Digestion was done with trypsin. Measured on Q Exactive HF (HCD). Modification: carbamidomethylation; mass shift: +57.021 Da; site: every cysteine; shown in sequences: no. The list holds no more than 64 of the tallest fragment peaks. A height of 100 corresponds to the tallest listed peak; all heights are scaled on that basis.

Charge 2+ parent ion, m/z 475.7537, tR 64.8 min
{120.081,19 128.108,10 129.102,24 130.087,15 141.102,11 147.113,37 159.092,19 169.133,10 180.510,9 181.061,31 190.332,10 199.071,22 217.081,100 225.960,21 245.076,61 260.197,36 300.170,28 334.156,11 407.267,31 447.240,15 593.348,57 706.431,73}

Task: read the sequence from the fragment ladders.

With m/z 475.7537 and charge 2+, the precursor has a neutral mass of 949.493 Da.

Beginning at water plus a proton (19.018), read the y ions from the C-terminus:
y1 147.113: +128.095 = K
y2 260.197: +113.084 = L/I
y3 407.267: +147.070 = F
y4 593.348: +186.081 = W
y5 706.431: +113.083 = L/I
Taking the last y ion from MH+ leaves 244.07 = a gap that fits D + E, or M(+15.99) + P (order open)

Combined: [244.07 Da]LWFLK. These steps give only the mass of each gap. I and L are not distinguished.

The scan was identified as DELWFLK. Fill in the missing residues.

244.07 Da is DE, whose residues add up to 244.070.
Calculated mass 949.491 Da; observed 949.493 Da.

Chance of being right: 0.99
Identified fragments: y1 (147.11) | y2 (260.20) | y3 (407.27) | y4 (593.35) | y5 (706.43) | b2 (245.08) | y1-H2O (129.10) | y1-NH3 (130.09) | a2 (217.08) | internal LW (300.17) | internal WF (334.16) | internal LWF (447.24) | Imm-F (120.08) | Imm-W (159.09)